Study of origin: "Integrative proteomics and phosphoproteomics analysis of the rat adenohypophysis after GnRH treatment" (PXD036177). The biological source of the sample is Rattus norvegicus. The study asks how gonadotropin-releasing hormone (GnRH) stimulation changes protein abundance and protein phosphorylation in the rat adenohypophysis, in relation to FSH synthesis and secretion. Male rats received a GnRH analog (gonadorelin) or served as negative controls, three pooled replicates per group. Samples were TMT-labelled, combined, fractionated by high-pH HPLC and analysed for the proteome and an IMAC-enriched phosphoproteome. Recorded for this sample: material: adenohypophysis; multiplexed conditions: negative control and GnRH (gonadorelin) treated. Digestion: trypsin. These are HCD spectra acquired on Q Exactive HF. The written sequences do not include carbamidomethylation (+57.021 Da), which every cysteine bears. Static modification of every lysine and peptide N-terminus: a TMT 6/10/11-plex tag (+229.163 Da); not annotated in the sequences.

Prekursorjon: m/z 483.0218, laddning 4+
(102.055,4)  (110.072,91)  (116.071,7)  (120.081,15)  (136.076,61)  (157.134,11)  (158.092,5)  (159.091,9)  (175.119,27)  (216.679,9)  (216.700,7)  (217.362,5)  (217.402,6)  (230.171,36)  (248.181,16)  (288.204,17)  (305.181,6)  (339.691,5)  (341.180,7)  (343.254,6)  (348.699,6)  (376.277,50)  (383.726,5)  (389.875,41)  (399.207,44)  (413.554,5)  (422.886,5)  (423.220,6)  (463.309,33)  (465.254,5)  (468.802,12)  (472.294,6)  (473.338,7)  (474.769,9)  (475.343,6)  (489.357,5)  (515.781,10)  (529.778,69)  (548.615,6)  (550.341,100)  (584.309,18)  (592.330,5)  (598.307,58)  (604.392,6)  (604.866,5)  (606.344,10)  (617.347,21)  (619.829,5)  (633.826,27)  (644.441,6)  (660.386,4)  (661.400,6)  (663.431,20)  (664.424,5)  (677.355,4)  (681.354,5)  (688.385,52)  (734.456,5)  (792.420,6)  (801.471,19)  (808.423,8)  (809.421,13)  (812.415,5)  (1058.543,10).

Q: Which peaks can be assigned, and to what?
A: 376.277 = y1, 463.309 = y2, 550.341 = y3, 663.431 = y4, 734.456 = y5, 465.254 = b5²⁺, 1058.543 = b6, 529.778 = b6²⁺, 598.307 = b7²⁺, 399.207 = b7³⁺, 633.826 = b8²⁺, 422.886 = b8³⁺, 102.055 = Imm-E, 110.072 = Imm-H, 159.091 = Imm-W, 230.171 = tag ion, 423.220 = b8³⁺ 13C

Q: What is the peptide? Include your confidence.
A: VREEWEHAISSK (prob. 99%)

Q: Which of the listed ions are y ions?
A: y1, y2, y3, y4 and y5.

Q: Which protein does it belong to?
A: RCR-type E3 ubiquitin transferase (Mycbp2, A0A8I6A2N3), residues 4171 to 4182.

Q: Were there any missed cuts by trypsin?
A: Yes; the enzyme missed 1, after R2.

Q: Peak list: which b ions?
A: b5, b6, b7 and b8.